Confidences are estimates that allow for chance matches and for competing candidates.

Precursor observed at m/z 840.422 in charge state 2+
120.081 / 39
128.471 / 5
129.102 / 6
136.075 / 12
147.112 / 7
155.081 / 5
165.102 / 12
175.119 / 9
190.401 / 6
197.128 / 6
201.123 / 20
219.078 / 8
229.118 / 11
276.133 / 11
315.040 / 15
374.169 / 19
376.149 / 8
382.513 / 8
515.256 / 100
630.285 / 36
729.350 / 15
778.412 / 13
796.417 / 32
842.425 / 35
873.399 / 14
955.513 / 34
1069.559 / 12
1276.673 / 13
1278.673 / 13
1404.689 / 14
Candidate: FQQGTYLLVDPNER, high
PTMs: none
Molecular formula: C75H114N20O24
Taxon: Homo sapiens
Neutral mass: 1678.829 Da
Residues the ladder does not order: F1-Q2, G4-Y6, P11-E13
Marked peaks: 120.08 imm. F | 136.08 imm. Y | 175.12 y(1) | 276.13 b(2) | 515.26 y(4) | 630.29 y(5) | 729.35 y(6) | 842.43 y(7) | 955.51 y(8) | 1276.67 y(11) | 1404.69 y(12)

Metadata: Taxon: Homo sapiens. How were the ions fragmented? By HCD.